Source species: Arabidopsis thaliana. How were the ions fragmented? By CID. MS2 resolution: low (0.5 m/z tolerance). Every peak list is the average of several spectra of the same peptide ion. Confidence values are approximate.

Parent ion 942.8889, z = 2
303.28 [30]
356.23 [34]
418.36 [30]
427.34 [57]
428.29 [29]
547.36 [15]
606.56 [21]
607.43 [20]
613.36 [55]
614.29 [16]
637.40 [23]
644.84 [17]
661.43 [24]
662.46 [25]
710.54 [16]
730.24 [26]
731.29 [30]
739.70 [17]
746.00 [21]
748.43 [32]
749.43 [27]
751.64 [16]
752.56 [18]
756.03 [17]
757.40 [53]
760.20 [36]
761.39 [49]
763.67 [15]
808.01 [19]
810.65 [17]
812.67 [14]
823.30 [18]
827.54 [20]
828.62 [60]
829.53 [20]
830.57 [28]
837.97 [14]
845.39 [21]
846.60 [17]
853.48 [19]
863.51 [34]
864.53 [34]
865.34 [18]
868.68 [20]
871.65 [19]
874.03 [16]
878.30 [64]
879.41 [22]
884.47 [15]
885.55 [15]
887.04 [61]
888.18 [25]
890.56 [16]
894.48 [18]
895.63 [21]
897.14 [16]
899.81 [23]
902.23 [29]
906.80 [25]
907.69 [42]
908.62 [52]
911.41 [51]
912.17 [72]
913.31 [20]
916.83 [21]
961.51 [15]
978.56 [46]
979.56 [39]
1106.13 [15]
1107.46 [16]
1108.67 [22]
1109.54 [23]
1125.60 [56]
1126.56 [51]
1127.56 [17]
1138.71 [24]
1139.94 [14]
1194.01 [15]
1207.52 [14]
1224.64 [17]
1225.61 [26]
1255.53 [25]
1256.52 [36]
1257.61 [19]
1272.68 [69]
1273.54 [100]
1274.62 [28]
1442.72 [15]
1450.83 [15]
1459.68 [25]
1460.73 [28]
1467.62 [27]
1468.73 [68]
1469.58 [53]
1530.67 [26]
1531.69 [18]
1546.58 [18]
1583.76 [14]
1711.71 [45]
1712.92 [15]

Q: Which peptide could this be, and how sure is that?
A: [Acetyl]-ALEAWFM[Oxidation]DDSNEDQR - 0.99

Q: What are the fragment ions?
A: 303.28 = y2; 356.23 = b3; 418.36 = y3; 427.34 = b4; 547.36 = y4; 613.36 = b5; 614.29 = b5 iso1; 661.43 = y5; 748.43 = y6; 863.51 = y7; 907.69 = b7; 961.51 = y8-NH3; 978.56 = y8; 1125.60 = y9; 1224.64 = b10; 1272.68 = y10; 1467.62 = b12

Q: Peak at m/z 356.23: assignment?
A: The identity of the m/z 356.23 peak is b3: the first 3 residues (ALE), charge 1+.

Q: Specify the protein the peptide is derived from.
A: Acireductone dioxygenase 4 (ARD4, Q8H185), residues 2 to 16.

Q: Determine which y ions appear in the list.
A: y2, y3, y4, y5, y6, y7, y8, y9 and y10.